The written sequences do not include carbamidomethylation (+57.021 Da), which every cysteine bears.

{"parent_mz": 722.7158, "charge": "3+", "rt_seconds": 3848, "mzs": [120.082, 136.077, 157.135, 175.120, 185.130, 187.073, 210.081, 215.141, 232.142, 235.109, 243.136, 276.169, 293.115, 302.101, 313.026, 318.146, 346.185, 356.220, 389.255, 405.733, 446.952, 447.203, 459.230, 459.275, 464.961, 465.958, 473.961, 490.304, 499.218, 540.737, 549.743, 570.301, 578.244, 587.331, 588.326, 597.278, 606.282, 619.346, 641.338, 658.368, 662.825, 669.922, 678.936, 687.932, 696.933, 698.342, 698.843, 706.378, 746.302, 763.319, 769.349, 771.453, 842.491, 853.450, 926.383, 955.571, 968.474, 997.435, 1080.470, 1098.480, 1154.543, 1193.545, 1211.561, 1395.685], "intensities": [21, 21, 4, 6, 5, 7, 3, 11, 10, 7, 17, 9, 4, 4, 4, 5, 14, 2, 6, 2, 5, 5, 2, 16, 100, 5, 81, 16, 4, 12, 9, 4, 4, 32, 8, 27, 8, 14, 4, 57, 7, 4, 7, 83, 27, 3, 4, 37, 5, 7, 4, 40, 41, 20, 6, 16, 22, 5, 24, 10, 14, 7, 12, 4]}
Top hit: FGNQMGQYATLLALAQLNGR
Confidence: 0.99
Other possibilities: none in contention
Calculated mass: 2165.1052 Da | Mass error: +9.4 ppm | Intensity explained: 38% | Source protein: Galactoside alpha-(1,2)-fucosyltransferase 1 (FUT1, P19526) | Measured neutral mass: 2165.126 Da
Identified fragments: 175.120 [y1], 232.142 [y2], 346.185 [y3], 459.275 [y4], 587.331 [y5], 658.368 [y6], 771.453 [y7], 842.491 [y8], 955.571 [y9], 447.203 [b4], 578.244 [b5], 763.319 [b7], 926.383 [b8], 997.435 [b9], 1098.480 [b10], 1211.561 [b11], 1395.685 [b13], 570.301 [y5-NH3], 641.338 [y6-NH3], 746.302 [b7-NH3], 1080.470 [b10-H2O], 1193.545 [b11-H2O], 120.082 [Imm-F], 136.077 [Imm-Y]

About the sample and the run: This one is from Homo sapiens. Protease used: trypsin. Peptides were fragmented with HCD.